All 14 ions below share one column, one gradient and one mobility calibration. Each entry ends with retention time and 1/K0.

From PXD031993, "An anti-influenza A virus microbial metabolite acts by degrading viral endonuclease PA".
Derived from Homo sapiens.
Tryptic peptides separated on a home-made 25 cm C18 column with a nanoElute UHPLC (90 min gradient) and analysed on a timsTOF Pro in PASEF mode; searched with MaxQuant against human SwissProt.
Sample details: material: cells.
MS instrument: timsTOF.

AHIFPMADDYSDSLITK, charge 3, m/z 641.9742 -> 1/K0 0.859, RT 57.5 min
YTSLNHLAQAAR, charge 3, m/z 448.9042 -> 1/K0 0.780, RT 21.6 min
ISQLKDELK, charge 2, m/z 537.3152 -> 1/K0 0.914, RT 16.6 min
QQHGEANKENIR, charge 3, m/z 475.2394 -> 1/K0 0.800, RT 6.2 min
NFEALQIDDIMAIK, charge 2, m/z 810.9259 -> 1/K0 1.077, RT 78.9 min
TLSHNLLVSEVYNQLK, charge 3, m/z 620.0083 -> 1/K0 0.929, RT 59.4 min
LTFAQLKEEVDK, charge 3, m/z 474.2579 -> 1/K0 0.778, RT 45.8 min
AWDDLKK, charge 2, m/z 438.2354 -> 1/K0 0.785, RT 13.3 min
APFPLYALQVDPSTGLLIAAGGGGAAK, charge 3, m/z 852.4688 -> 1/K0 1.118, RT 86.4 min
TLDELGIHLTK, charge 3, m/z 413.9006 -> 1/K0 0.774, RT 44.3 min
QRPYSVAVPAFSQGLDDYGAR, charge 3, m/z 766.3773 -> 1/K0 0.912, RT 54.6 min
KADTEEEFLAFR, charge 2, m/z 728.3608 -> 1/K0 1.050, RT 44.8 min
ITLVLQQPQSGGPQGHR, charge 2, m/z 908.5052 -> 1/K0 1.159, RT 34.3 min
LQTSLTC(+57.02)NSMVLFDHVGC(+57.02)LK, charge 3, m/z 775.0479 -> 1/K0 1.008, RT 66.6 min